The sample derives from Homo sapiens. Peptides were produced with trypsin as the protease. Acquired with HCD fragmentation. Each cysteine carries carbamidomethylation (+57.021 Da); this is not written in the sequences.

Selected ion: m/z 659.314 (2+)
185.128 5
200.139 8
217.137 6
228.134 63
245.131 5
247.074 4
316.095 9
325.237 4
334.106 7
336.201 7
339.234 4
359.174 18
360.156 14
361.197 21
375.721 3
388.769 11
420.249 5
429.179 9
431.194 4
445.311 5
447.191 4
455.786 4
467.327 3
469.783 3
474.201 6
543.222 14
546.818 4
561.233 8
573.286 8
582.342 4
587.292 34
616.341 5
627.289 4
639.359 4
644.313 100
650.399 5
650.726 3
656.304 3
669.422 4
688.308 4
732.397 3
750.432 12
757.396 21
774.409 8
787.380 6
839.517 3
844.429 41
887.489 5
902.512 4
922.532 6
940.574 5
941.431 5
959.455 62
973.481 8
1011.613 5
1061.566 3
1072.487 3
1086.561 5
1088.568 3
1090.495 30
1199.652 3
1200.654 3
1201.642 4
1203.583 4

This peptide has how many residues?
It has 11 residues.

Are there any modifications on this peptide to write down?
Yes, the peptide has carbamylation on the N-terminus.

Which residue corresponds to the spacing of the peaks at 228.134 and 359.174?
The gap amounts to 131.040; the matching residue is methionine (M) at residue mass 131.040.

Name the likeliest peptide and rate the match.
[Carbamyl]-ALMDSLGPEWR
Probability: 0.99

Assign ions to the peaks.
644.313	y5
228.134	b2
959.455	y8
844.429	y7
587.292	y4
1090.495	y9
757.396	y6
361.197	y2
359.174	b3
360.156	LMD internal
543.222	b5-H2O
316.095	MDS-H2O internal
200.139	a2
561.233	b5
334.106	MDS internal
217.137	LM-CO internal
474.201	b4
245.131	LM internal
627.289	y5-NH3
1203.583	y10
447.191	LMDS internal
247.074	MD internal
1072.487	y9-H2O
656.304	b6-H2O

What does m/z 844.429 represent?
For m/z 844.429, the assignment is y7: the last 7 residues (SLGPEWR), charge 1+.